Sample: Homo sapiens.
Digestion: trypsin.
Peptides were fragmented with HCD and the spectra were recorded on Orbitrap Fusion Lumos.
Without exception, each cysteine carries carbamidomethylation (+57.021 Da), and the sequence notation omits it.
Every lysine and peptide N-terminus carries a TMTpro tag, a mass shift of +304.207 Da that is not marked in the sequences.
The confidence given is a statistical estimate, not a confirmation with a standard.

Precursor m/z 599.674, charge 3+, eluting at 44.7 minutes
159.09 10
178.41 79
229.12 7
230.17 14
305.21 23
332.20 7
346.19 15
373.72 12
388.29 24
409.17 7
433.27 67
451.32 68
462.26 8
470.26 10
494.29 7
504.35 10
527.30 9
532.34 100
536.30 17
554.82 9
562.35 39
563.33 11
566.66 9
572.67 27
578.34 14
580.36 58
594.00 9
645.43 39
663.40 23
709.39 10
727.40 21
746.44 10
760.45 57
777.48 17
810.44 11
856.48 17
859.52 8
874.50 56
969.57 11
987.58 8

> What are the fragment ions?
451.32 is y1, 580.36 is y2, 727.40 is y3, 810.44 is y4, 462.26 is y5^2, 433.27 is b1, 532.34 is b2, 645.43 is b3, 760.45 is b4, 874.50 is b5, 987.58 is b6, 562.35 is y2-H2O, 563.33 is y2-NH3, 663.40 is y3-CH4SO, 709.39 is y3-H2O, 746.44 is y4-CH4SO, 859.52 is y5-CH4SO, 856.48 is b5-H2O, 969.57 is b6-H2O, 504.35 is a2, 578.34 is p-CH4SO^3, 594.00 is p-NH3^3, 229.12 is LD internal, 305.21 is intact tag

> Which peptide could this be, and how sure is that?
QVLDNLT[Dehydrated]M[Oxidation]EK, probability 90%

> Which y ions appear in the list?
y1, y2, y3, y4 and y5.

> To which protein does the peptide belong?
Keratin, type I cytoskeletal 9 (KRT9, P35527), residues 262 to 271.

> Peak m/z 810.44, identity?
m/z 810.44 is labelled y4, which refers to the last 4 residues (TMEK), charge 1+.